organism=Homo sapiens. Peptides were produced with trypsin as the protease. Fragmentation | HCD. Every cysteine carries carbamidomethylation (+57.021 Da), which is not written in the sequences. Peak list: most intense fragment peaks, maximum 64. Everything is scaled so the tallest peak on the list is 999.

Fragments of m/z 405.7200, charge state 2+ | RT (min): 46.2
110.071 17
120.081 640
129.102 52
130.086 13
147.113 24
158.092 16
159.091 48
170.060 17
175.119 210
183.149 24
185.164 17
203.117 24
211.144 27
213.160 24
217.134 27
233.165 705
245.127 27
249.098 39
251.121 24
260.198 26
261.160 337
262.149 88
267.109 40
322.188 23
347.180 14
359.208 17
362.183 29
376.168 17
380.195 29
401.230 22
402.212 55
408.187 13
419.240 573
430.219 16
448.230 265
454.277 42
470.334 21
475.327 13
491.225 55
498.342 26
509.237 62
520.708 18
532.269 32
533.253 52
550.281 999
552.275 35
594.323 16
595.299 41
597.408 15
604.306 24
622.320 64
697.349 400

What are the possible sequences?
IFMPFR (99%)

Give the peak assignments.
120.08 imm. F
158.09 y1-NH3
175.12 y1
217.13 internal-PF-CO
233.17 a2
245.13 internal-PF
261.16 b2
322.19 y2
376.17 internal-FMP
401.23 y3-H2O
402.21 y3-NH3
419.24 y3
532.27 y4-H2O
533.25 y4-NH3
550.28 y4
697.35 y5

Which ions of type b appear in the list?
b2.

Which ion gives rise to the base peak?
m/z 550.281, ion y4, the last 4 residues (MPFR), charge 1+.

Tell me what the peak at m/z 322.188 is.
The peak at m/z 322.188 is y2: the last 2 residues (FR), charge 1+.